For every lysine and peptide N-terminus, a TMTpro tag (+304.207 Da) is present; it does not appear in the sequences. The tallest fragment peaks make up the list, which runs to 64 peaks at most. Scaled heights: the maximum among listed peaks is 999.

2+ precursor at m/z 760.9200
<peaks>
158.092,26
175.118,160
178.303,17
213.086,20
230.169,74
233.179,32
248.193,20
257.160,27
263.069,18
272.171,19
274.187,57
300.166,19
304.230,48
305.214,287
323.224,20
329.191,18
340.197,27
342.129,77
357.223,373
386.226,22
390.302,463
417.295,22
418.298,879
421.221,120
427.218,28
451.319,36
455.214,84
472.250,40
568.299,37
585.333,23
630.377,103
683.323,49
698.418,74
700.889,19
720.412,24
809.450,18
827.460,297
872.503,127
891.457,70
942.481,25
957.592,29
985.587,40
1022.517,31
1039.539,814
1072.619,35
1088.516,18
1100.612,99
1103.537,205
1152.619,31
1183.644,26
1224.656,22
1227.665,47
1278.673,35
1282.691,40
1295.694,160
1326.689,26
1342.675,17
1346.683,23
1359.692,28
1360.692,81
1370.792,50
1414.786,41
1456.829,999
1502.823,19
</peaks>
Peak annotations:
y1-NH3 158.092
y1 175.118
y2-NH3 257.160
y2 274.187
intact tag 305.214
internal-PDE 342.129
y3-CH4SO 357.223
a1 390.302
b1 418.298
y3 421.221
internal-PDEI 455.214
y4-CH4SO 472.250
internal-PDEII 568.299
y5-CH4SO 585.333
b3 630.377
internal-PDEIID 683.323
y6-CH4SO 698.418
y7-CH4SO 827.460
b5 872.503
y7 891.457
y8-CH4SO 942.481
a6 957.592
b6 985.587
y9-CH4SO 1039.539
a7 1072.619
b7 1100.612
y9 1103.537
b8-CH4SO 1183.644
ID: IPDEIIDM(+15.99)VR
Confidence: 0.99
Theoretical neutral mass: 1519.8241 Da; Precursor error: +0.9 ppm; Share of listed intensity explained: 68%; Residues the ladder does not order: P2-D3, E4-I5

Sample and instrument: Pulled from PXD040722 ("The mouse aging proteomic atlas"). Sample species: Mus musculus. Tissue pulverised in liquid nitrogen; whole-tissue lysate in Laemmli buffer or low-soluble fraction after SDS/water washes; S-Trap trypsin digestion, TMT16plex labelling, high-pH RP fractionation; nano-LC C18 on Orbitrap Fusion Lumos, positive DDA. Proteins were cut into peptides with trypsin. The mass spectrometer used for acquisition was Orbitrap Fusion Lumos.